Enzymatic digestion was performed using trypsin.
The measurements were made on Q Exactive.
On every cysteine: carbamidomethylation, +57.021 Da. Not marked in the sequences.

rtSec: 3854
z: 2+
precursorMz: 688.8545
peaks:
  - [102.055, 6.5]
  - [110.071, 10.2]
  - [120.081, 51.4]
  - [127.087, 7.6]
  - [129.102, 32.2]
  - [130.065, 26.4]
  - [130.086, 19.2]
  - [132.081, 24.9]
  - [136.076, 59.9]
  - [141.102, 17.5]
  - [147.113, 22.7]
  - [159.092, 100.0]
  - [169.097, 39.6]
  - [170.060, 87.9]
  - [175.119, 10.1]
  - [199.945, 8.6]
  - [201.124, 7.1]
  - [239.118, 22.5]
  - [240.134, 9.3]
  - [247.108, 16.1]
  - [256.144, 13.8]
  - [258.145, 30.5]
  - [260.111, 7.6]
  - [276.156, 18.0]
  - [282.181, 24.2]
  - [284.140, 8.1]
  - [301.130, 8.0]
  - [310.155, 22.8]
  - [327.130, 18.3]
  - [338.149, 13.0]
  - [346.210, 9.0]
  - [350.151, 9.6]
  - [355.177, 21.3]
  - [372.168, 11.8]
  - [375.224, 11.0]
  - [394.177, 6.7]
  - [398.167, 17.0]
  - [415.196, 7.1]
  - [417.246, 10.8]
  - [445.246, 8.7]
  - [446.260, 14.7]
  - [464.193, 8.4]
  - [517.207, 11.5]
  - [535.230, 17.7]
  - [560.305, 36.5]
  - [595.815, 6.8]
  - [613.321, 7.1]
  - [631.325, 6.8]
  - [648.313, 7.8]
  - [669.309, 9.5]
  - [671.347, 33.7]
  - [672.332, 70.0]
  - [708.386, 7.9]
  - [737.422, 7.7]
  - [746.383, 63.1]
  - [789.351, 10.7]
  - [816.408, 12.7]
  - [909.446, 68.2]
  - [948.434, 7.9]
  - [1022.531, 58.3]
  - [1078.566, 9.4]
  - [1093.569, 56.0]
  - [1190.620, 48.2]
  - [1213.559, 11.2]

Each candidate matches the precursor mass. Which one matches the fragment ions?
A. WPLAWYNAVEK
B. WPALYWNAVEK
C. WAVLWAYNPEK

Answer: B
Count the b and y ions that match: 10 for A, 14 for B and 5 for C.

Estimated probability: 99%
Peak labels: 102.055 Imm-E | 129.102 y1-H2O | 130.086 y1-NH3 | 136.076 Imm-Y | 141.102 internal-PA-CO | 147.113 y1 | 159.092 Imm-W | 169.097 internal-PA | 256.144 a2 | 258.145 y2-H2O | 276.156 y2 | 282.181 internal-PAL | 284.140 b2 | 301.130 internal-WN | 350.151 internal-YW | 355.177 b3 | 372.168 internal-WNA | 375.224 y3 | 445.246 internal-PALY | 446.260 y4 | 464.193 internal-YWN | 535.230 internal-YWNA | 560.305 y5 | 595.815 y10^2 | 631.325 b5 | 746.383 y6 | 909.446 y7 | 1022.531 y8 | 1093.569 y9 | 1190.620 y10 | 1213.559 b10-NH3